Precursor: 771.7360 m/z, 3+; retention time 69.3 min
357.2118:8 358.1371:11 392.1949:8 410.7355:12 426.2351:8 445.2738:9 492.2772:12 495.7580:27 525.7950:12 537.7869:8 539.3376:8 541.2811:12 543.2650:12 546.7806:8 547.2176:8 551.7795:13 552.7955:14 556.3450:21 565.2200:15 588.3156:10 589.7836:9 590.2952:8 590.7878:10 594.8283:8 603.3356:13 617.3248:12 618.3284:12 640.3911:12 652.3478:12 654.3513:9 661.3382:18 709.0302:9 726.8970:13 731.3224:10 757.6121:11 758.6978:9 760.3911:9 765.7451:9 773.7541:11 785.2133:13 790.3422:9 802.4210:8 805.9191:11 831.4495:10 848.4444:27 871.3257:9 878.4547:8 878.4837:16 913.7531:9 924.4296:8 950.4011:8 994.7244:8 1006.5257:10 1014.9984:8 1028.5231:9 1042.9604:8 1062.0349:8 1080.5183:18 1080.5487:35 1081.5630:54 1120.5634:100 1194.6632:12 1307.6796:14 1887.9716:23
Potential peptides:
  KSNIIYEGTNISDDNYLLIK (probable)
Modifications: none | Theoretical neutral mass: 2312.1900 Da | Error: -1.7 ppm | Share of listed intensity explained: 32% | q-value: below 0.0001 | Source protein: Copper-exporting ATPase (Fjoh_2536, A5FGV9) | Position in protein: 510-529 | Taxon: Flavobacterium johnsoniae | Observed mass: 2312.186 Da
Peak identities:
426.2351: b4-NH3
551.7795: b10-H2O^2+
556.3450: b5
588.3156: y10-H2O^2+
617.3248: b11^2+
654.3513: y11^2+
765.7451: p-H2O^3+
848.4444: b7
878.4837: y7
1006.5257: b9
1080.5487: y9
1120.5634: b10
1307.6796: y11

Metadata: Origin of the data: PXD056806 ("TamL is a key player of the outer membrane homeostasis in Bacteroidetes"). Organism of origin: Flavobacterium johnsoniae. Sample conditions: medium: CYE medium. Digestion protease: trypsin. Spectra were acquired on timsTOF Pro.